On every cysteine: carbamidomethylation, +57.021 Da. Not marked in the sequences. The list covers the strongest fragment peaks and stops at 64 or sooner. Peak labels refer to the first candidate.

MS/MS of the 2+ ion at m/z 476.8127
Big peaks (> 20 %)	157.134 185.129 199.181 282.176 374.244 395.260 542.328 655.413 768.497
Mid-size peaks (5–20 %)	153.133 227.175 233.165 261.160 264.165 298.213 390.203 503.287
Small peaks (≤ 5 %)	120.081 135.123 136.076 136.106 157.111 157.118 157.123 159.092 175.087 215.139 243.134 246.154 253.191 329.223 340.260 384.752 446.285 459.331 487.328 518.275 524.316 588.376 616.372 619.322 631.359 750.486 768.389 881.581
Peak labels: 120.08 [Imm-F], 135.12 [y1-H2O], 136.11 [y1-NH3], 153.13 [y1], 157.13 [a2], 185.13 [b2], 199.18 [int LL-CO], 215.14 [int LE-CO], 227.18 [int LL], 233.17 [int IF-CO], 243.13 [int LE], 261.16 [int IF], 264.17 [y2-H2O], 282.18 [y2], 298.21 [b3], 340.26 [int LLI], 374.24 [int LIF], 384.75 [y6²⁺], 390.20 [int FLE], 395.26 [y3], 487.33 [int LLIF], 503.29 [int IFLE], 524.32 [y4-H2O], 542.33 [y4], 655.41 [y5], 750.49 [y6-H2O], 768.50 [y6], 881.58 [y7]
Proposed sequence: ALLIFLEK(+6)
Estimated confidence: 99%
Formula: C41[13C]6H79N9O11; Matched intensity: 95%; Bond coverage: 7 of 7; From protein: Chaperone Ric-8A (RIC8A, Q9NPQ8); Residues: 312-319

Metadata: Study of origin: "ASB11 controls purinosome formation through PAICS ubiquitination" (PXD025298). The origin of the sample is Homo sapiens. Conditions of this sample: material: kidney cells; treatment: proteasome inhibitor MG132; dose: 1 mM; time: 16 hours; medium: SILAC DMEM with 10% dialyzed fetal bovine serum; extract: K-ε-GG ubiquitin remnant peptide enrichment; method: SILAC (heavy Arg10/Lys6 vs light), Orbitrap Elite; silac mix: ASB11 overexpression (heavy) vs empty vector (light). For digestion, trypsin was used. Fragmentation by HCD.